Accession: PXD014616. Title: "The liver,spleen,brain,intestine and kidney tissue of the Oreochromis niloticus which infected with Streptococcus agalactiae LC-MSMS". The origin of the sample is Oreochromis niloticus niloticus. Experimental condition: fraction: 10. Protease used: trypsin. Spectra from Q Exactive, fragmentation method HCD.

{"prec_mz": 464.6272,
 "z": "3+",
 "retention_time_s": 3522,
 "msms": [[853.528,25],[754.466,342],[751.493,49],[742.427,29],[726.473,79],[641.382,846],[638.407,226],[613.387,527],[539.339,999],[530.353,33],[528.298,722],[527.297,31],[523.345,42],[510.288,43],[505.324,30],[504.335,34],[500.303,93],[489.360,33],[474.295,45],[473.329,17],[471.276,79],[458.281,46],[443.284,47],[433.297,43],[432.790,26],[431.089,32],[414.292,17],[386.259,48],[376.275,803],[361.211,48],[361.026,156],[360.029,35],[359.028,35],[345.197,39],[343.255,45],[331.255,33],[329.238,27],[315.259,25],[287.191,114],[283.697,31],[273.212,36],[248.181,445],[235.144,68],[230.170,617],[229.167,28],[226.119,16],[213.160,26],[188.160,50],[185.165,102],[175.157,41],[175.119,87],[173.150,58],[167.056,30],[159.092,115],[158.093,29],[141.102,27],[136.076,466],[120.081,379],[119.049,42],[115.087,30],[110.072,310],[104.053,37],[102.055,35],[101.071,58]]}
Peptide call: (tmt)-GPSGLLVYK(tmt) (confident)
Theoretical neutral mass: 1390.8590 Da; Explained intensity: 68%; Bonds covered: 7 of 8; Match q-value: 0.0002; Source protein: NADH-cytochrome b5 reductase (SYT10, A0A669DCZ1); Observed mass: 1390.860 Da; Order taken from the database: P2-S3
Peak assignments: 136.076 -> Imm-Y | 185.165 -> int(LV-CO) | 213.160 -> int(LV) | 230.170 -> intact tag | 287.191 -> b1 | 376.275 -> y1 | 432.790 -> y5²⁺ | 443.284 -> a3 | 471.276 -> b3 | 500.303 -> a4 | 510.288 -> b4-H2O | 528.298 -> b4 | 539.339 -> y2 | 613.387 -> a5 | 638.407 -> y3 | 641.382 -> b5 | 726.473 -> a6 | 751.493 -> y4 | 754.466 -> b6 | 853.528 -> b7